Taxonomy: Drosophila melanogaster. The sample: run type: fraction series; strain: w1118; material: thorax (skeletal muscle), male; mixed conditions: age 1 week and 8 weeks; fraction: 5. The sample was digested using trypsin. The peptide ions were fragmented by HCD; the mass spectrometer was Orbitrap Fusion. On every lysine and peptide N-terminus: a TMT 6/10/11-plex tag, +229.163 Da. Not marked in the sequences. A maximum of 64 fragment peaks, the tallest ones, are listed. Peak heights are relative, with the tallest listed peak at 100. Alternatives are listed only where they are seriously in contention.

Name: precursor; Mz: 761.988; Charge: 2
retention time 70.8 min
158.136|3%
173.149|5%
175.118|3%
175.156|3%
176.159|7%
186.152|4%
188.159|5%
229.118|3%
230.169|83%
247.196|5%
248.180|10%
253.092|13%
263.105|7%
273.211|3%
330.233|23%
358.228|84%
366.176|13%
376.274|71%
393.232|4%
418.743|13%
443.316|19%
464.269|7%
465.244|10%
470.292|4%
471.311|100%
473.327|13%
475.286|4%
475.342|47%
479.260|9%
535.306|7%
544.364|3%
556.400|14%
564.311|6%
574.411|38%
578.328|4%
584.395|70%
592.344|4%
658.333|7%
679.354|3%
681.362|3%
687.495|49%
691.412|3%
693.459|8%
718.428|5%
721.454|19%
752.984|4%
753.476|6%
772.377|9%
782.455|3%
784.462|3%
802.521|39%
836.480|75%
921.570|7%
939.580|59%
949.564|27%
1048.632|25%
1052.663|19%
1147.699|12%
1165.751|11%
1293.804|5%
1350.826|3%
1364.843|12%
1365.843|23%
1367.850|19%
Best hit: QLIHDIVVK - confident, 99%
Formula: C65[13C]8H125N15[15N]2O17 | Calculated monoisotopic mass: 1521.9648 Da | Intensity explained: 83% | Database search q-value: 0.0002 | Stretches of unproven order: none
Fragment annotation: y1 (376.274); y2 (475.342); y3 (574.411); y4 (687.495); y5 (802.521); y6 (939.580); y6 2+ (470.292); y7 (1052.663); y8 (1165.751); b1 (358.228); b2 (471.311); b3 (584.395); b4 (721.454); b5 (836.480); b5 2+ (418.743); b6 (949.564); b6 2+ (475.286); b7 (1048.632); b8 (1147.699); y6-H2O (921.570); a1 (330.233); a2 (443.316); a3 (556.400); a4 (693.459); p-H2O 2+ (752.984); p-NH3 2+ (753.476); internal DI (229.118); internal HD (253.092); internal IHD (366.176); internal HDIV (465.244); internal LIHD (479.260); cleaved tag (230.169)